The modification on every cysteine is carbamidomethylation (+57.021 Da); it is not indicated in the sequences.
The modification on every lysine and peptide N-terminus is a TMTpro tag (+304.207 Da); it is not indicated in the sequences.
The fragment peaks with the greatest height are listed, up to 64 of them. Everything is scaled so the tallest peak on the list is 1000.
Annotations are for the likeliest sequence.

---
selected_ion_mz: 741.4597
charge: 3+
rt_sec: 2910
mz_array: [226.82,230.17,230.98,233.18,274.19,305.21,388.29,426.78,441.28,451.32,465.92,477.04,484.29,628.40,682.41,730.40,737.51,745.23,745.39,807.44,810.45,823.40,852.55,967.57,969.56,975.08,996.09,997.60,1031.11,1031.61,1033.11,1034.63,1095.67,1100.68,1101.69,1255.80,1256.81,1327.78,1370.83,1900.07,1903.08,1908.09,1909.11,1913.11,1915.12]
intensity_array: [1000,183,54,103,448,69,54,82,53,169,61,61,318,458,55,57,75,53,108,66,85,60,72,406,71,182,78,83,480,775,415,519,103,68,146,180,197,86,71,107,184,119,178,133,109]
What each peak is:
451.32,y(1) +K
1255.80,y(5)
628.40,y(5)^2
1370.83,y(6) +D
737.51,b(1) +K
852.55,b(2) +D
426.78,b(2)^2
967.57,b(3) +D
484.29,b(3)^2
305.21,tag ion
1256.81,y(5) isotope
Putative IDs:
- KDDPQFKK, probability 95%
PTMs: only the fixed ones; Error: -0.2 ppm; Explained intensity: 25%; Backbone bonds with an ion: 4 of 7; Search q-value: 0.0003; Neutral mass: 2221.357 Da; Order not fixed by the main ion series: P4-K7

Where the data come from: Protease used: trypsin. Instrument: Orbitrap Fusion Lumos.